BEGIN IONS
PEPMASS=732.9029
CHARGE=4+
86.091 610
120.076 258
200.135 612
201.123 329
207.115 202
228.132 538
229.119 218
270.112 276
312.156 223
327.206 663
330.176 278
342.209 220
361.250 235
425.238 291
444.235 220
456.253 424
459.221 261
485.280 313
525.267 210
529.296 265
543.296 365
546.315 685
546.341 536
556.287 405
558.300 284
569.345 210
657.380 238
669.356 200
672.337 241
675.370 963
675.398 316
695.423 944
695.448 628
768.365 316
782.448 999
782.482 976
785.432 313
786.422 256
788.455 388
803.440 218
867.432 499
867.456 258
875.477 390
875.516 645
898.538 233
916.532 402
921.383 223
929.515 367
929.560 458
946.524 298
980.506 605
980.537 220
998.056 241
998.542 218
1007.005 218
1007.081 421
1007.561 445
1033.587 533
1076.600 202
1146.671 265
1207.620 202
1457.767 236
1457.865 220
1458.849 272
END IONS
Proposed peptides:
* NLVELSFLPGDTGKPDVLSASLEGQLTK (0.90)
Explained intensity: 26%; Bonds covered: 12 of 27; Protein: Protein RRP5 homolog (PDCD11, Q14690); Organism: Homo sapiens; Neutral mass: 2927.582 Da
Matched peaks: b2 = 228.132 | int. PGD = 270.112 | int. PDV = 312.156 | b3 = 327.206 | y3 = 361.250 | int. PDVL = 425.238 | b4 = 456.253 | y15+++ = 529.296 | y5 = 546.315 | y6 = 675.370 | b7-H2O = 785.432 | y7 = 788.455 | b7 = 803.440 | y8 = 875.477 | y9 = 946.524 | y14 = 1457.767

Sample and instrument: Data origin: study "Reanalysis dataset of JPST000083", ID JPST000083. The sample analysed here came from Homo sapiens. Sample conditions: strain: 414C2 induced pluripotent stem cell line; material: cells. Protease used: trypsin. Instrument of acquisition: TripleTOF 5600.